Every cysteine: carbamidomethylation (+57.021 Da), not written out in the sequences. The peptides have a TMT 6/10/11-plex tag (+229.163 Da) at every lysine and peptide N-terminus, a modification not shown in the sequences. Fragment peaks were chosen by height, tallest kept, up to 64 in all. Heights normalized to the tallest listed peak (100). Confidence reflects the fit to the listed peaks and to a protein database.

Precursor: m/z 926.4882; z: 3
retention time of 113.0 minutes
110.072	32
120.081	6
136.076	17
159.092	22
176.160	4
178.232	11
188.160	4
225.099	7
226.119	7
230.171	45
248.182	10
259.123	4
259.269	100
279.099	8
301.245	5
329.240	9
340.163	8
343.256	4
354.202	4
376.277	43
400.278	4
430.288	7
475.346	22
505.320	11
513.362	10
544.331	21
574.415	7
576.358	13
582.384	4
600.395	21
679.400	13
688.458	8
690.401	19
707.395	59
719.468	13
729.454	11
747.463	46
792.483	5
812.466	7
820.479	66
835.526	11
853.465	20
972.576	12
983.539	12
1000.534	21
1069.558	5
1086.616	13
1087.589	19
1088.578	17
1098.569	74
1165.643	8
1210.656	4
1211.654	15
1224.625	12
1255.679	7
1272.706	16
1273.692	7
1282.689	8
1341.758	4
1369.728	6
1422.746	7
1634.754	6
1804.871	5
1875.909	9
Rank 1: VTNYIYDLASALHSFYNAEK
Probability: 99%
Mods: only the fixed ones | Formula: C123[13C]8H195N27[15N]2O37 | Calculated mass: 2776.4478 Da | Error: -1.8 ppm | Share of listed intensity explained: 55% | Protein match: Arginine--tRNA ligase (argS, P46906) | Neutral mass: 2776.443 Da
Peaks accounted for: y1 (376.277); y2 (505.320); y3 (576.358); y4 (690.401); y5 (853.465); y6 (1000.534); y8 (1224.625); b1 (329.240); b2 (430.288); b3 (544.331); b4 (707.395); b5 (820.479); b6 (983.539); b7 (1098.569); b8 (1211.654); b9 (1282.689); b10 (1369.728); y7-H2O (1069.558); b11-H2O (1422.746); a1 (301.245); a4 (679.400); a5 (792.483); int(HS) (225.099); int(YD) (279.099); immonium H (110.072); immonium F (120.081); immonium Y (136.076); intact tag (230.171)

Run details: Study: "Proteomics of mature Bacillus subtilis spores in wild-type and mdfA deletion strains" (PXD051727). Origin (species): Bacillus subtilis PY79. The protease here was trypsin. These spectra were measured on Orbitrap Fusion.